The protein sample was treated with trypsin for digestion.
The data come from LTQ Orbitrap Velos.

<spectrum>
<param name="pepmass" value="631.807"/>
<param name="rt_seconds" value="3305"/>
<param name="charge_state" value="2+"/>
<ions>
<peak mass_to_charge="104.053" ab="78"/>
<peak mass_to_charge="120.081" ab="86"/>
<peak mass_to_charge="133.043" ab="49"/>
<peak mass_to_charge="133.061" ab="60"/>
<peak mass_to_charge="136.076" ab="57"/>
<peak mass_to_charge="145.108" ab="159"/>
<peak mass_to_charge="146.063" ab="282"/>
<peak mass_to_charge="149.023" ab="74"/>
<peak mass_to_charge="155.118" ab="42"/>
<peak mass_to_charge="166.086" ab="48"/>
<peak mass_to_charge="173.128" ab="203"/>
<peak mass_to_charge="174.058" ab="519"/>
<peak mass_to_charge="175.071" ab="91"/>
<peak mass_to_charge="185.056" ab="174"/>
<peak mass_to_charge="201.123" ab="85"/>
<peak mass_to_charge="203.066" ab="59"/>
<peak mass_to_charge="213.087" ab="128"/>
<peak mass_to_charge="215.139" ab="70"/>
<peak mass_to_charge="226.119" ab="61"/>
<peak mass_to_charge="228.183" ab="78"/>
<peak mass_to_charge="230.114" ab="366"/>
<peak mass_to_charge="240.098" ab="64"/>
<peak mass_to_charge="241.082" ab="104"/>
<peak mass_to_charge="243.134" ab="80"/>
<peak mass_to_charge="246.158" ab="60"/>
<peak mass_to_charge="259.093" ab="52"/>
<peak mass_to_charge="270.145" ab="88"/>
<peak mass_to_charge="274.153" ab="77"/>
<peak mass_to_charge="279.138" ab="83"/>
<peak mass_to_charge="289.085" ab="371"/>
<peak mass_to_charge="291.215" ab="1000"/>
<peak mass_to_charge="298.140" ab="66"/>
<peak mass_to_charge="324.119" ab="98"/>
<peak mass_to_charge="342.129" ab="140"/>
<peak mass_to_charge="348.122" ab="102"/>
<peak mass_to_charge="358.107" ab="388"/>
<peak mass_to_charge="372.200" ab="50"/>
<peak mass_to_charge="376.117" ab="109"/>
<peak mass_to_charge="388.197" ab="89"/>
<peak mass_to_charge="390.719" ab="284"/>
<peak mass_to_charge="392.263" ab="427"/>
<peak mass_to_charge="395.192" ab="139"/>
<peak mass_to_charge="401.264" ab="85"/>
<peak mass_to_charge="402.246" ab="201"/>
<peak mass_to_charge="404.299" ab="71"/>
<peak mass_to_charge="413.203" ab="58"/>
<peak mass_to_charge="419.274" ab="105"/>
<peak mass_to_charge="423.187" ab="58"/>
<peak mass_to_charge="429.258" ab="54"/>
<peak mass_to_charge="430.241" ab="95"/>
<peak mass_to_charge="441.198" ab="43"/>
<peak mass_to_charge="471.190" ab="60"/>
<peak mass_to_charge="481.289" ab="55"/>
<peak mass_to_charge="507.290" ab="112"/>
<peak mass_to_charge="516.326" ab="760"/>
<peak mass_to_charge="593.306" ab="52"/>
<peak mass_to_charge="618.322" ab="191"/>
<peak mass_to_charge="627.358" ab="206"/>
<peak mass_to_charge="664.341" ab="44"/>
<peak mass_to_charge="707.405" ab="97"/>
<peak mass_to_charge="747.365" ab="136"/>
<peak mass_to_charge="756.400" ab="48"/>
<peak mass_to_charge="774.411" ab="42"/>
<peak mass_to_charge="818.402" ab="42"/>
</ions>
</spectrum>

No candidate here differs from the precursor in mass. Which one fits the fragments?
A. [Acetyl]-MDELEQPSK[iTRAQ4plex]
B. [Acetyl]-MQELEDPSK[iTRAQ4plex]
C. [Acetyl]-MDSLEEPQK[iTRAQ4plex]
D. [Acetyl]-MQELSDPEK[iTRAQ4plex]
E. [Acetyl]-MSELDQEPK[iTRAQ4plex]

Answer: C
Counting the matched b and y ions gives 3 for A, 2 for B, 7 for C, 2 for D and 2 for E.

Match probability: 99%
Peak annotations: 291.22 is y1 +K[iTRAQ4plex], 419.27 is y2 +Q, 516.33 is y3 +P, 774.41 is y5 +EE, 174.06 is b1 +[Acetyl]-M, 289.09 is b2 +D, 376.12 is b3 +S, 401.26 is y2-H2O, 402.25 is y2-NH3, 627.36 is y4-H2O, 756.40 is y5-H2O, 358.11 is b3-H2O, 471.19 is b4-H2O, 146.06 is a1, 348.12 is a3, 173.13 is int SL-CO, 175.07 is int DS-CO, 185.06 is int DS-H2O, 201.12 is int SL, 203.07 is int DS, 215.14 is int LE-CO, 226.12 is int PQ, 241.08 is int EE-H2O, 243.13 is int LE, 259.09 is int EE, 104.05 is imm. M, 145.11 is intact tag